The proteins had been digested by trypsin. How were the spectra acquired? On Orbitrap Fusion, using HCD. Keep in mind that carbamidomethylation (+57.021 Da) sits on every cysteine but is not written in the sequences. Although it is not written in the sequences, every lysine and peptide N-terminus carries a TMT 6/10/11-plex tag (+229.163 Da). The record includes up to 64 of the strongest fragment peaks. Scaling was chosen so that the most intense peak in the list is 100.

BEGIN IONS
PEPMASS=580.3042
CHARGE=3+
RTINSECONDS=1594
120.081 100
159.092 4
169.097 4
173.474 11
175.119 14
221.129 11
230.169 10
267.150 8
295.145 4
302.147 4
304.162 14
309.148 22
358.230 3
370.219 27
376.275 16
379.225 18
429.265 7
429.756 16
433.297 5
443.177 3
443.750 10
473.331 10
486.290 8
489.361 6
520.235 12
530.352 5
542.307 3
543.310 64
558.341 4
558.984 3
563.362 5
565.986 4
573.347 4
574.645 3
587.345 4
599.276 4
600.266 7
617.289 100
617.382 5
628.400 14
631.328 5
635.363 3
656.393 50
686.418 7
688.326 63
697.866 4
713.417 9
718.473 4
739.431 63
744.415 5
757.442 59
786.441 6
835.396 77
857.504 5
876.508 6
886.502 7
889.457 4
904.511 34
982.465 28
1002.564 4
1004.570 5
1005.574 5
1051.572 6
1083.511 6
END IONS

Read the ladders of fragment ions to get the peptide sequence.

The precursor m/z of 580.3042 at charge 3+ translates to a neutral mass of 1737.891 Da.

y series, reading in from the C-terminus, initial value water plus a proton (19.018):
y1 175.119: +156.101 = R
y2 304.162: +129.043 = E
y4 520.235: +216.073 = a mass that would fit D + T, or E + S
y5 617.289: +97.054 = P
y6 688.326: +71.037 = A
y7 835.396: +147.070 = F
y8 982.465: +147.069 = F
y9 1083.511: +101.046 = T
Whole peptide (MH+) minus the last y ion: 655.39 = an unassigned stretch

b ladder as read from the N-terminus, with a proton (1.007) as the base:
b ion 358.230: +357.223 = a mass that would fit Q, or A + G, after taking off the terminal +229.16
b ion 429.265: +71.035 = A
b ion 486.290: +57.025 = G
b ion 543.310: +57.020 = G
b ion 656.393: +113.083 = L/I
b ion 757.442: +101.049 = T
b ion 904.511: +147.069 = F
b ion 1051.572: +147.061 = F

From these steps alone: [357.223 Da]AGGLTFFAP[216.073 Da]ER. I and L are not distinguished.

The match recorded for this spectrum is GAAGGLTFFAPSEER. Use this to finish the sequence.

357.223 = [+229.1629]-GA (calculated 357.222)
216.073 = SE (calculated 216.075)
Whole peptide: calculated 1737.889 Da, measured 1737.891.

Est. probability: 0.99
Assignments:
m/z 120.081: immonium F
m/z 169.097: int. AP
m/z 175.119: y1
m/z 230.169: whole tag
m/z 267.150: int. FF-CO
m/z 295.145: int. FF
m/z 304.162: y2
m/z 309.148: y5^2
m/z 358.230: b2
m/z 429.265: b3
m/z 443.177: int. PSEE
m/z 486.290: b4
m/z 520.235: y4
m/z 543.310: b5
m/z 599.276: y5-H2O
m/z 600.266: y5-NH3
m/z 617.289: y5
m/z 628.400: a6
m/z 656.393: b6
m/z 688.326: y6
m/z 739.431: b7-H2O
m/z 757.442: b7
m/z 835.396: y7
m/z 886.502: b8-H2O
m/z 904.511: b8
m/z 982.465: y8
m/z 1051.572: b9
m/z 1083.511: y9